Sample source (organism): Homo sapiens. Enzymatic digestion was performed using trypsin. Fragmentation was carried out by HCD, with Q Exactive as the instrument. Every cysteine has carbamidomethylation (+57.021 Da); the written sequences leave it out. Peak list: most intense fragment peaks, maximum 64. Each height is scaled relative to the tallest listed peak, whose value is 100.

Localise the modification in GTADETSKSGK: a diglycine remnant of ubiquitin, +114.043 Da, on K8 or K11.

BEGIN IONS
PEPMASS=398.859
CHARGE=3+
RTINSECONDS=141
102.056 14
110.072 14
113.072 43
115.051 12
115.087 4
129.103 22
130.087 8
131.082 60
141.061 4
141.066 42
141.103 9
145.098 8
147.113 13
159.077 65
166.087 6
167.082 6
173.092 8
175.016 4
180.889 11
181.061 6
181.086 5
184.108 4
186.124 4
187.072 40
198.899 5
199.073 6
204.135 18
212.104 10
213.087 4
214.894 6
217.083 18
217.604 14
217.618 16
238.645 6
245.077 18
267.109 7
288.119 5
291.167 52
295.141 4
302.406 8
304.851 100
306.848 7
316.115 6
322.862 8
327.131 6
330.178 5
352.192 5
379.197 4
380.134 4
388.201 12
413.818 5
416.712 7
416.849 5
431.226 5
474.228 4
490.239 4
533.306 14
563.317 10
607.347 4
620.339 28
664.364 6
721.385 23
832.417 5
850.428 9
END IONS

Compatible with y(1)+ at 147.113, y(2)+ at 204.135 and y(3)+ at 291.167: K8. Not compatible: K11. Modification site K8, peptide GTADETSK[GG]SGK.

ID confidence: 0.99
Peak identities: {"147.113": "y(1)+", "204.135": "y(2)+", "291.167": "y(3)+", "533.306": "y(4)+", "620.339": "y(5)+", "721.385": "y(6)+", "850.428": "y(7)+", "159.077": "b(2)+", "129.103": "y(1)-H2O+", "130.087": "y(1)-NH3+", "186.124": "y(2)-H2O+", "352.192": "y(6)-H2O++", "832.417": "y(7)-H2O+", "416.712": "y(7)-H2O++", "474.228": "y(8)-H2O++", "141.066": "b(2)-H2O+", "212.104": "b(3)-H2O+", "327.131": "b(4)-H2O+", "131.082": "a(2)+", "145.098": "internal-TA-CO", "173.092": "internal-TA", "187.072": "internal-AD", "217.083": "internal-DE-CO", "245.077": "internal-DE", "288.119": "internal-TAD", "316.115": "internal-ADE", "330.178": "internal-SK[GG]", "431.226": "internal-TSK[GG]", "102.056": "imm. E"}